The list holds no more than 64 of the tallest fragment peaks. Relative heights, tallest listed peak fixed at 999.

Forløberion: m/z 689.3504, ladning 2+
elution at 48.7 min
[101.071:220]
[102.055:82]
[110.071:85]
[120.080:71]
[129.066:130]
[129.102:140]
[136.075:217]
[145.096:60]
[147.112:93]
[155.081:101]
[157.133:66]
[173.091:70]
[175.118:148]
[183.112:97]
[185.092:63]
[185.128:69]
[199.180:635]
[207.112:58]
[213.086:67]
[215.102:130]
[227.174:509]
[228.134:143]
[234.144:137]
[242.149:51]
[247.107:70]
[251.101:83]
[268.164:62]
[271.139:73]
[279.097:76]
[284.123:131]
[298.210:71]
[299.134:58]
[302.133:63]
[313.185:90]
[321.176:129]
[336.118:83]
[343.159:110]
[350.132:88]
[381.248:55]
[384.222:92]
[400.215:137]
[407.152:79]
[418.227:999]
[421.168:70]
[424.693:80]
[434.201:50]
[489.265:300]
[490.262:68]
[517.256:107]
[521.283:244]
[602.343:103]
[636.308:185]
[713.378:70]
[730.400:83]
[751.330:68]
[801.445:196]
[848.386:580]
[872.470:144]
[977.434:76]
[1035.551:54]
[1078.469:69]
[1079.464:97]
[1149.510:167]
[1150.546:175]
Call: GAVDYAAQLAPSSK - 99%
Modified residues: none | Chemical formula: C60H96N16O21 | Calculated mass: 1376.6936 Da | Precursor mass error: -5.3 ppm | Bond coverage: 11 of 13 | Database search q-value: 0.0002 | Organism: Nitrospira moscoviensis | Observed mass: 1376.686 Da
Fragment annotation:
- y1, 147.112
- y2, 234.144
- y3, 321.176
- y4, 418.227
- y5, 489.265
- y6, 602.343
- y7, 730.400
- y8, 801.445
- y10, 1035.551
- b2, 129.066
- b3, 228.134
- b4, 343.159
- y1-H2O, 129.102
- y4-H2O, 400.215
- y7-NH3, 713.378
- a2, 101.071
- internal-AAQ, 271.139
- internal-AQL, 313.185
- internal-DYA, 350.132
- internal-AAQL, 384.222
- internal-DYAA, 421.168
- internal-YAAQ, 434.201
- imm(Y), 136.075
Likely interfering peptide: LLATEPDDFQAR/2 at m/z 688.34, with y1 175.118, b2 227.174, b3 298.210, y4 521.283, y5 636.308, y6 751.330, y7 848.386, y8 977.434, y9 1078.469, y10 1149.510

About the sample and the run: Source organism: Nitrospira moscoviensis. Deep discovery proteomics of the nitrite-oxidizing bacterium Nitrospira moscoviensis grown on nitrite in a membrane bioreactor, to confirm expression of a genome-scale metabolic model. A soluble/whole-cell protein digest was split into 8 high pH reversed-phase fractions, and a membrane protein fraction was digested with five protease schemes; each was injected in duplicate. Sample conditions: run type: fraction series; strain: M-1; genome: NZ_CP011801.1; material: cells; medium: NOB mineral salts medium with nitrite; setting: membrane bioreactor, steady state; extract: soluble protein fraction, high pH reversed-phase fractionated; fraction: high pH fraction 3. The digesting enzyme was trypsin. Data acquired on Q Exactive.